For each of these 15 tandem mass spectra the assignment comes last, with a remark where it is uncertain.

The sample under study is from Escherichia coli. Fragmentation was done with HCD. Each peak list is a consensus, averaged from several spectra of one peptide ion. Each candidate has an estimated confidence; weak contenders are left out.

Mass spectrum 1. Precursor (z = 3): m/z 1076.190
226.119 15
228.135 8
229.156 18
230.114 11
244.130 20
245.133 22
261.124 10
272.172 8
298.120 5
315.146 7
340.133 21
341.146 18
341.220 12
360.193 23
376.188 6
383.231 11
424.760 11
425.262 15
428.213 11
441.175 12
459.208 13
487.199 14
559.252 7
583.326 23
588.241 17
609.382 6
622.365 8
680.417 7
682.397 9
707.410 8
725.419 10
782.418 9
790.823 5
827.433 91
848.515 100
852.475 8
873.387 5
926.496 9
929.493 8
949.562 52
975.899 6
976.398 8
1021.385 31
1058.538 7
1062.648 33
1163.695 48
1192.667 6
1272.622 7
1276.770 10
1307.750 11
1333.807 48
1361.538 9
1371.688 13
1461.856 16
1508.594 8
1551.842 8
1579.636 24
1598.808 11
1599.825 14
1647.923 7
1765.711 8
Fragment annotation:
y3: 425.262
y5: 609.382
y6: 680.417
y8: 848.515
y8²⁺: 424.760
y9: 949.562
y10: 1062.648
y11: 1163.695
y12: 1276.770
y13: 1333.807
y14: 1461.856
y15: 1647.923
b9: 1021.385
b12: 1361.538
b13: 1508.594
b14: 1579.636
b15: 1765.711
b17²⁺: 975.899
int(PQ): 226.119
int(WQ): 315.146
int(PQD): 341.146
int(LTPA): 383.231
int(PQDFA): 559.252
b17²⁺ iso1: 976.398
Sequence: MDMHSGTFNPQDFAWQGLTLTPAAAIHIR
P(correct): 0.99
Calculated monoisotopic mass: 3225.5488 Da; Intensity explained: 50%; Backbone bonds with an ion: 14 of 28

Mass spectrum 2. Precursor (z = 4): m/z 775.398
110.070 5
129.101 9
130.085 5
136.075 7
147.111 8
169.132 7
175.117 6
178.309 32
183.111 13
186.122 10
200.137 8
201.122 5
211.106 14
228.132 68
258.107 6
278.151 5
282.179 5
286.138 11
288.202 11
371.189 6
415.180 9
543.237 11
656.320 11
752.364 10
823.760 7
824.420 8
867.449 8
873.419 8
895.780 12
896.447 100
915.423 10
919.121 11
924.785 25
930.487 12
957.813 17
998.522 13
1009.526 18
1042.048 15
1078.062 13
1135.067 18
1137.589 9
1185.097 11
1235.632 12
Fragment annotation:
y1: 147.111
y2: 278.151
y8: 873.419
y17²⁺: 998.522
y18²⁺: 1042.048
y20²⁺: 1135.067
y22³⁺: 823.760
y24³⁺: 895.780
y25³⁺: 924.785
y26³⁺: 957.813
b2: 228.132
y1-H2O: 129.101
y1-NH3: 130.085
b2-NH3: 211.106
b16-H2O²⁺: 824.420
a2: 200.137
int(VDA): 286.138
imm. H: 110.070
imm. Y: 136.075
Sequence: LNVSSETVDASHQALLQYIRPGAQNQMK
P(correct): 0.90
Calculated monoisotopic mass: 3097.5615 Da; Intensity explained: 43%; Backbone bonds with an ion: 10 of 27

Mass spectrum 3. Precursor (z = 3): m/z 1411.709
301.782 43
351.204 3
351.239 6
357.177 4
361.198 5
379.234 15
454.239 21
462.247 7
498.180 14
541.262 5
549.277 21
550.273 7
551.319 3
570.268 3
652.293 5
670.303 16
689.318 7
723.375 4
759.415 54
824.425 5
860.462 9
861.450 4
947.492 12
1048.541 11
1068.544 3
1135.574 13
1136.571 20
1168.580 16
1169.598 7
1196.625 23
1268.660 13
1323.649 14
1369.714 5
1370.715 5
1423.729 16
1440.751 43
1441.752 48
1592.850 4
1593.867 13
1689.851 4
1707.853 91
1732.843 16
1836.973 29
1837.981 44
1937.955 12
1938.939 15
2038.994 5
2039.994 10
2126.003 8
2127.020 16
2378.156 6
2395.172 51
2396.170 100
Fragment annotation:
y2: 361.198
y3: 462.247
y4: 549.277
y6: 759.415
y7: 860.462
y8: 947.492
y9: 1048.541
y10: 1135.574
y12: 1323.649
y16: 1707.853
y18: 1937.955
y19: 2038.994
y23: 2395.172
y16-H2O: 1689.851
b17-H2O²⁺: 861.450
int(PTAS): 357.177
y4 iso1: 550.273
y18 iso1: 1938.939
y19 iso1: 2039.994
y23 iso1: 2396.170
Sequence: MLPN[+0.9840]N[+0.9840]KPTATTVTAPVTVPTASTTEPTVSSTSTSTPISTWR
P(correct): 0.90
Calculated monoisotopic mass: 4232.1046 Da; Intensity explained: 48%; Backbone bonds with an ion: 13 of 40

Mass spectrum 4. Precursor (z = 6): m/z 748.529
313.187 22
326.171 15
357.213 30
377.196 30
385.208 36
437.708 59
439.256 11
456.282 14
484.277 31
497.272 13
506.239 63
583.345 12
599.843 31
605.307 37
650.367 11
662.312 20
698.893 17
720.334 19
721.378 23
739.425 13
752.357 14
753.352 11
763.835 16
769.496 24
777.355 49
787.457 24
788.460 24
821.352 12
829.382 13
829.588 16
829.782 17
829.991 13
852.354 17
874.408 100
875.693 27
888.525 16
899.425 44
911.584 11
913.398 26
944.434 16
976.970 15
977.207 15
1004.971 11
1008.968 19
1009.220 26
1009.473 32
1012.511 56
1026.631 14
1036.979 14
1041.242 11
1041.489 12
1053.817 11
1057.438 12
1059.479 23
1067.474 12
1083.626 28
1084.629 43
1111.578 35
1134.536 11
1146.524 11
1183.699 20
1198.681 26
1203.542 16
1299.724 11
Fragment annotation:
y3: 377.196
y4: 506.239
y5: 605.307
y6: 720.334
y7: 777.355
y8: 874.408
y8²⁺: 437.708
y10: 1059.479
y11: 1146.524
y12: 1203.542
y15²⁺: 763.835
y16²⁺: 821.352
y20²⁺: 1057.438
y25³⁺: 875.693
y26³⁺: 913.398
b5: 583.345
int(PDI): 326.171
int(IAAT): 357.213
int(PDII): 439.256
int(IQEL): 484.277
Sequence: LVIQELQQTEKPDIIIAATHMGHYDN[+0.9840]GEHGSNAPGDVEMAR
P(correct): 0.90
Calculated monoisotopic mass: 4485.1329 Da; Intensity explained: 41%; Backbone bonds with an ion: 15 of 40

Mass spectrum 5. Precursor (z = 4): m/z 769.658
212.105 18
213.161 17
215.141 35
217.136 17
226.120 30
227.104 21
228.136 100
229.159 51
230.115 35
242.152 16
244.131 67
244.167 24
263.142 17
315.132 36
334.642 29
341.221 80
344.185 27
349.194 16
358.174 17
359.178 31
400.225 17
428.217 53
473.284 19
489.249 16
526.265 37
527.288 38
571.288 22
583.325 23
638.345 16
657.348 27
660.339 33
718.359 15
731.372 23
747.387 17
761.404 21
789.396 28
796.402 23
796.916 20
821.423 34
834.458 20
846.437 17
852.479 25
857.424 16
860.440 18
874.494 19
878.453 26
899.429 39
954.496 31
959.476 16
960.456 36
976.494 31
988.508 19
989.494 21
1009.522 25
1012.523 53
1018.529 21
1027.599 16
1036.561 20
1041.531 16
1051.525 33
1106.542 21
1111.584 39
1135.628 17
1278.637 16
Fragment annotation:
y3: 349.194
y7: 821.423
y9: 1036.561
y10: 1135.628
y13²⁺: 747.387
y14²⁺: 796.916
y17²⁺: 954.496
y18²⁺: 1018.529
b2: 228.136
b3: 341.221
y18-H2O²⁺: 1009.522
int(ASIQ): 400.225
Sequence: LNLIPSMASIQTTLVN[+0.9840]NEVSKPLFDMAK
P(correct): 0.45
Competing matches: LNLIPSMASIQTTLVNN[+0.9840]EVSKPLFDMAK, 0.45
The doubt is over which residue is modified.

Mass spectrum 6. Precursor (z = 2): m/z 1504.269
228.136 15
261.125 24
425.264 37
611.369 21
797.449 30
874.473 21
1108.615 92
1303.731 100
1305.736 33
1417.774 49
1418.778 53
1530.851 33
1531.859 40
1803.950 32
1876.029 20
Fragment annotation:
y3: 425.264
y5: 611.369
y6: 797.449
y11: 1303.731
y12: 1418.778
y13: 1531.859
y16: 1876.029
b8: 874.473
Sequence: LSDLGFQIEEASWLN[+0.9840]PVPNVWSVHIR
P(correct): 0.65
Competing matches: LSDLGFQIEEASWLNPVPN[+0.9840]VWSVHIR, 0.25
The doubt is over which residue is modified.

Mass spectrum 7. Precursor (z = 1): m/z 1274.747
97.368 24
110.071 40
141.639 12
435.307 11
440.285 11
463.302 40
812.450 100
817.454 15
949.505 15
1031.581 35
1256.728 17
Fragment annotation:
y4: 440.285
y8: 812.450
y9: 949.505
b4: 463.302
b10: 1031.581
b8-H2O: 817.454
a4: 435.307
parent-H2O: 1256.728
imm. H: 110.071
Sequence: LLVHPSTSPVPK
P(correct): 0.90
Calculated monoisotopic mass: 1273.7394 Da; Intensity explained: 89%; Backbone bonds with an ion: 4 of 11

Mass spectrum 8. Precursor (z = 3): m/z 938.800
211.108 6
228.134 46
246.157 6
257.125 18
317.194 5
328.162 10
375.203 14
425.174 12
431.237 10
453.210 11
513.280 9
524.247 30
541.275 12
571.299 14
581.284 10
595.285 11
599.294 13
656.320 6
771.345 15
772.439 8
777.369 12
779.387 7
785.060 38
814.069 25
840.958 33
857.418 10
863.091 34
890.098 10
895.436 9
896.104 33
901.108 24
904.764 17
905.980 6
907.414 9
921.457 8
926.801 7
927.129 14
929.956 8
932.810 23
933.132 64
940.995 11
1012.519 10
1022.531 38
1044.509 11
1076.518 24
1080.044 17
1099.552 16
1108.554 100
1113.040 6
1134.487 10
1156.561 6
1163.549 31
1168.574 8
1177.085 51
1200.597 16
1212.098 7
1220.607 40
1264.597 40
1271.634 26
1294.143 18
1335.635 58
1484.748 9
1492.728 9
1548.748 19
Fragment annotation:
y14²⁺: 840.958
y16²⁺: 940.995
y17²⁺: 1022.531
y18²⁺: 1080.044
y19²⁺: 1108.554
y20²⁺: 1177.085
y21²⁺: 1220.607
y21³⁺: 814.069
y22²⁺: 1294.143
y22³⁺: 863.091
y23³⁺: 901.108
b2: 228.134
b3: 375.203
b5: 599.294
b6: 656.320
b7: 771.345
b10: 1134.487
y19-H2O²⁺: 1099.552
y20-NH3²⁺: 1168.574
y21-NH3²⁺: 1212.098
b2-NH3: 211.108
b5-H2O: 581.284
a5: 571.299
parent-NH3³⁺: 933.132
Sequence: LNFSHGDYAEHGQRIQNLRNVMSK
P(correct): 0.90
Calculated monoisotopic mass: 2813.3780 Da; Intensity explained: 50%; Backbone bonds with an ion: 9 of 23

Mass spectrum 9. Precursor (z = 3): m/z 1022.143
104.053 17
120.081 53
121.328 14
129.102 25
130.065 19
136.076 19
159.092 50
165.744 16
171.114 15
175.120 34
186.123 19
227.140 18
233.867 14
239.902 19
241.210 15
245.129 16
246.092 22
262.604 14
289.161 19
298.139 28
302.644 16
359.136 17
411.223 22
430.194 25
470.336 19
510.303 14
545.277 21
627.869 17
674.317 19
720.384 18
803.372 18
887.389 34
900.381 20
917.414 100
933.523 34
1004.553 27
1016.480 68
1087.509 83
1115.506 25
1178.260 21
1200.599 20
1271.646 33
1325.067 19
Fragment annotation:
y1: 175.120
y3: 289.161
y6: 545.277
y7: 674.317
y8: 803.372
y9: 917.414
y10: 1016.480
y11: 1087.509
y12: 1200.599
y13: 1271.646
b4: 430.194
b8: 887.389
b10: 1115.506
y9-NH3: 900.381
b3-NH3: 298.139
int(AV): 171.114
int(PM[+15.9949]N): 359.136
imm. M: 104.053
imm. F: 120.081
imm. W: 159.092
Sequence: LSNDPM[+15.9949]NVIDWVN[+0.9840]MFALAVNEENAAGGR
P(correct): 0.85
Calculated monoisotopic mass: 3063.4066 Da; Intensity explained: 62%; Backbone bonds with an ion: 13 of 27

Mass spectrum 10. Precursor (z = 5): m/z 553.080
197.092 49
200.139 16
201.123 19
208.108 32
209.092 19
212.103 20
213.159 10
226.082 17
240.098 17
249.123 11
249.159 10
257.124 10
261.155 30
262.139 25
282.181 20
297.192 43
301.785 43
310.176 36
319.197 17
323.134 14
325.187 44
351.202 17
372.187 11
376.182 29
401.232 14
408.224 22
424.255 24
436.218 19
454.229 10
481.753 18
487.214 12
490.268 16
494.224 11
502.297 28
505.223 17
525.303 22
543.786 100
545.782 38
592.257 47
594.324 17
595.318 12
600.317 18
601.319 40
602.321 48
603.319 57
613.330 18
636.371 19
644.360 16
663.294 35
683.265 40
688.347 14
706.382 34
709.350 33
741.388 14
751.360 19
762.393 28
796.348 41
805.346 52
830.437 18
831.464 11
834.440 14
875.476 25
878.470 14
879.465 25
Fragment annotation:
y2: 262.139
y3: 376.182
y4: 505.223
y5: 592.257
y6: 663.294
y13²⁺: 751.360
b3: 401.232
b6: 706.382
b7: 834.440
b8²⁺: 481.753
b9²⁺: 545.782
b10²⁺: 595.318
b12²⁺: 688.347
y4-H2O: 487.214
Sequence: MLRPAHQQQVADILRDPEASENDK
P(correct): 0.99
Calculated monoisotopic mass: 2760.3613 Da; Intensity explained: 20%; Backbone bonds with an ion: 13 of 23

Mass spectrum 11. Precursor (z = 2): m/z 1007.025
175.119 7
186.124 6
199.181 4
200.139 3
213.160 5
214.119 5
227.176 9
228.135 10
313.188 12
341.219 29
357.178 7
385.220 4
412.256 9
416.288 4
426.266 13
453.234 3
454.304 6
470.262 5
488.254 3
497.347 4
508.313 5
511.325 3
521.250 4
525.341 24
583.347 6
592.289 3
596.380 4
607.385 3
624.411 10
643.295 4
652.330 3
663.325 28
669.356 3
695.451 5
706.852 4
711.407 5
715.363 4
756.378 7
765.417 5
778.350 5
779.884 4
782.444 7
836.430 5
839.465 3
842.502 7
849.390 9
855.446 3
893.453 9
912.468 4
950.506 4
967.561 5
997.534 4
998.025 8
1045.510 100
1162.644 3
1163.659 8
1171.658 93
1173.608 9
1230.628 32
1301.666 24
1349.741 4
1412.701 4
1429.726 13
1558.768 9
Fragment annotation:
y1: 175.119
y4: 521.250
y5: 592.289
y6: 663.325
y7: 778.350
y8: 849.390
y10: 1045.510
y11: 1173.608
y12: 1230.628
y13: 1301.666
y14: 1429.726
y14²⁺: 715.363
y15: 1558.768
y15²⁺: 779.884
y16²⁺: 836.430
b2: 227.176
y14-NH3: 1412.701
y14-NH3²⁺: 706.852
b7-H2O: 765.417
a2: 199.181
parent-H2O²⁺: 998.025
int(GK): 186.124
int(VADA): 357.178
int(QAGK): 385.220
Sequence: LLN[+0.9840]LEQAGKPVADAASMQR
P(correct): 0.99
Calculated monoisotopic mass: 2012.0361 Da; Intensity explained: 47%; Backbone bonds with an ion: 14 of 18

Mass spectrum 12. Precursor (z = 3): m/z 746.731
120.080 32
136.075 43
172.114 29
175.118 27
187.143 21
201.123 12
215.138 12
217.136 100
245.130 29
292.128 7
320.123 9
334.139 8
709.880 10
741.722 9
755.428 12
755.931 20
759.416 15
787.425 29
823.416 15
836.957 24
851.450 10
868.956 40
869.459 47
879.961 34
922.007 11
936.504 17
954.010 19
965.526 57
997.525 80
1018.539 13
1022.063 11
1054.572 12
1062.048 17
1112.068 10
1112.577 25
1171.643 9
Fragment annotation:
y1: 175.118
y6: 823.416
y13²⁺: 787.425
y14²⁺: 868.956
y16²⁺: 954.010
y17²⁺: 997.525
b2: 245.130
y6-CH4SO: 759.416
y13-CH4SO²⁺: 755.428
y14-CH4SO²⁺: 836.957
y16-CH4SO²⁺: 922.007
y17-CH4SO²⁺: 965.526
a2: 217.136
int(LS): 201.123
imm. Y: 136.075
y13-CH4SO²⁺ iso1: 755.931
y14²⁺ iso1: 869.459
Sequence: MLSGLYGVLRPLDLM[+15.9949]QPYR
P(correct): 0.90
Calculated monoisotopic mass: 2237.1701 Da; Intensity explained: 66%; Backbone bonds with an ion: 6 of 18

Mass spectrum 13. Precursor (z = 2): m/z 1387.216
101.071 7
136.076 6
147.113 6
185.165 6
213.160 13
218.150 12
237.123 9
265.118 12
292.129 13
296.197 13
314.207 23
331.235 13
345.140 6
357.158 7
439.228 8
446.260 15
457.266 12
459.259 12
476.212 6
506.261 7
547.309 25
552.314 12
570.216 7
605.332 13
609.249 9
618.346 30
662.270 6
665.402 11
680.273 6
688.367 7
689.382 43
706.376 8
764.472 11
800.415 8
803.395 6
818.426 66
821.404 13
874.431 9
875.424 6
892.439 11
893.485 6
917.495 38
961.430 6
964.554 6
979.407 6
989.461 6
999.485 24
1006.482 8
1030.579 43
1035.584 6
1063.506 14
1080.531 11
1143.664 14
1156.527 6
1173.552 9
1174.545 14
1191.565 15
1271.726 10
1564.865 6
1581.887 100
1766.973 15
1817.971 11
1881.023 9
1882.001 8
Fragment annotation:
y1: 147.113
y2: 218.150
y3: 331.235
y4: 446.260
y5: 547.309
y6: 618.346
y7: 689.382
y8: 818.426
y9: 917.495
y10: 1030.579
y11: 1143.664
y12: 1271.726
y18: 1882.001
b2: 213.160
b3: 314.207
b5: 605.332
b6: 706.376
b7: 821.404
b8: 892.439
b9: 1006.482
b10: 1063.506
b11: 1191.565
y8-H2O: 800.415
y15-H2O: 1564.865
b3-H2O: 296.197
b4-H2O: 459.259
b6-H2O: 688.367
b7-H2O: 803.395
b8-H2O: 874.431
b9-NH3: 989.461
b11-H2O: 1173.552
b11-NH3: 1174.545
a2: 185.165
int(TY-CO): 237.123
int(TY): 265.118
int(YQ): 292.129
int(QTD): 345.140
imm. Q: 101.071
imm. Y: 136.076
b8-H2O iso1: 875.424
Sequence: LVTYQTDANGQPVN[+0.9840]QILVEAATDIAK
P(correct): 0.60
Competing matches: LVTYQTDAN[+0.9840]GQPVNQILVEAATDIAK, 0.40
The doubt is over which residue is modified.

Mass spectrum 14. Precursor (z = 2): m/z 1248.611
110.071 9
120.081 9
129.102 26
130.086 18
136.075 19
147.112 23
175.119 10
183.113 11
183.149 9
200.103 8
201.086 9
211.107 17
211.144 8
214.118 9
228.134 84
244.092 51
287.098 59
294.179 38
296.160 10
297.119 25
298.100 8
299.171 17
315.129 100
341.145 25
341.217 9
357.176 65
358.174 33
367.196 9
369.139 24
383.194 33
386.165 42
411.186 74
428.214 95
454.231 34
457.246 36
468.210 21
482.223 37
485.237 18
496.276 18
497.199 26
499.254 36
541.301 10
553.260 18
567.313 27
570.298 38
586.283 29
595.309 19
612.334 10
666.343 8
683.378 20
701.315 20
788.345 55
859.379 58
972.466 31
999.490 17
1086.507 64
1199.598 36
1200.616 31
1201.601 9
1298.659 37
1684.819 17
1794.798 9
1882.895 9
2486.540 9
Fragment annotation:
y1: 147.112
y2: 294.179
y3: 457.246
y4: 586.283
y5: 701.315
y6: 788.345
y7: 859.379
y8: 972.466
y9: 1086.507
y10: 1199.598
y11: 1298.659
y15: 1684.819
b2: 228.134
b3: 357.176
b4: 428.214
b5: 541.301
b6: 612.334
b7: 683.378
y1-H2O: 129.102
y1-NH3: 130.086
b2-NH3: 211.107
b4-NH3: 411.186
b6-NH3: 595.309
b7-NH3: 666.343
int(EA): 201.086
int(NE): 244.092
int(NEA-H2O): 297.119
int(NLA): 299.171
int(NEA): 315.129
int(INL): 341.217
imm. F: 120.081
imm. Y: 136.075
b3 iso1: 358.174
y10 iso1: 1200.616
y10 iso2: 1201.601
Sequence: LNEALAAQ[+0.9840]GDN[+0.9840]VVINLASDEYFK
P(correct): 0.99
Calculated monoisotopic mass: 2495.2068 Da; Intensity explained: 67%; Backbone bonds with an ion: 18 of 22

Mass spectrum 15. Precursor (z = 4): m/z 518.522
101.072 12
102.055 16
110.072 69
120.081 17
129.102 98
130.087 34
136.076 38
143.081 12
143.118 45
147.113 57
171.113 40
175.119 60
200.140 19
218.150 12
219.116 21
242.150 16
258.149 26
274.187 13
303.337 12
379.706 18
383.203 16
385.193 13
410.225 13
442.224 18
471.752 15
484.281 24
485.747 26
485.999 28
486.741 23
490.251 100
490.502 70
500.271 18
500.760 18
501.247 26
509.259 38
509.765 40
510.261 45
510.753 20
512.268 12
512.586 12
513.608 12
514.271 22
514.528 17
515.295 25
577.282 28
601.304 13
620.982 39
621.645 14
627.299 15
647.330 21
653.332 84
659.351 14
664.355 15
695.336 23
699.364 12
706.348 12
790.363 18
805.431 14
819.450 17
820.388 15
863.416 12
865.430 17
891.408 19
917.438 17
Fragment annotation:
y1: 175.119
y4: 515.295
y4²⁺: 258.149
y6: 659.351
y8: 917.438
y10²⁺: 577.282
y10³⁺: 385.193
y12²⁺: 695.336
y16³⁺: 620.982
y17³⁺: 653.332
y17⁴⁺: 490.251
b7: 819.450
b7²⁺: 410.225
parent-NH3⁴⁺: 514.271
imm. E: 102.055
imm. H: 110.072
y17⁴⁺ iso1: 490.502
parent-NH3⁴⁺ iso1: 514.528
Sequence: LPTDRVHVHVEEGSPKDR
P(correct): 0.99
Calculated monoisotopic mass: 2070.0606 Da; Intensity explained: 38%; Backbone bonds with an ion: 9 of 17